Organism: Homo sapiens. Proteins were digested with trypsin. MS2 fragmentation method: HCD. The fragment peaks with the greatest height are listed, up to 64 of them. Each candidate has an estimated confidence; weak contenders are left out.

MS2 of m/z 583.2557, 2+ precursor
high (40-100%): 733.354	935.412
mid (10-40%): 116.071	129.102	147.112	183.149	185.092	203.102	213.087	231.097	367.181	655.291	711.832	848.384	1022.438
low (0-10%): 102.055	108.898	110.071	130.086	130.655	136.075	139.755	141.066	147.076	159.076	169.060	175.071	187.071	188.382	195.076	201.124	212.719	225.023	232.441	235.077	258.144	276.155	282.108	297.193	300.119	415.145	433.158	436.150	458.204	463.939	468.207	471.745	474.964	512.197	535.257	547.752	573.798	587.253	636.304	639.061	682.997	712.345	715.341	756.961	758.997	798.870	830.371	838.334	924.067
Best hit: (+42.01)-TSSDPTC(+57.02)VEK
Estimated confidence: very strong, 99%
Precursor error: -0.0 ppm
Share of listed intensity explained: 69%
Bond coverage: 8 of 9
From protein: Exportin-1 (XPO1, O14980)
Location: 113-122
Protein's organism: Homo sapiens
Observed mass: 1164.497 Da
Order not shown by the fragments: C7-V8
What each peak is: 102.055 immonium E, 116.071 a_1+, 129.102 y_1-H2O+, 130.086 y_1-NH3+, 147.076 int SS-CO, 147.112 y_1+, 175.071 int SS, 203.102 a_2+, 213.087 b_2-H2O+, 231.097 b_2+, 258.144 y_2-H2O+, 276.155 y_2+, 300.119 b_3-H2O+, 367.181 y_6++, 415.145 b_4-H2O+, 433.158 b_4+, 458.204 int PTC(+57.02)V, 468.207 y_8++, 512.197 b_5-H2O+, 535.257 y_4+, 587.253 int PTC(+57.02)VE, 636.304 y_5+, 715.341 y_6-H2O+, 733.354 y_6+, 830.371 y_7-H2O+, 848.384 y_7+, 935.412 y_8+, 1022.438 y_9+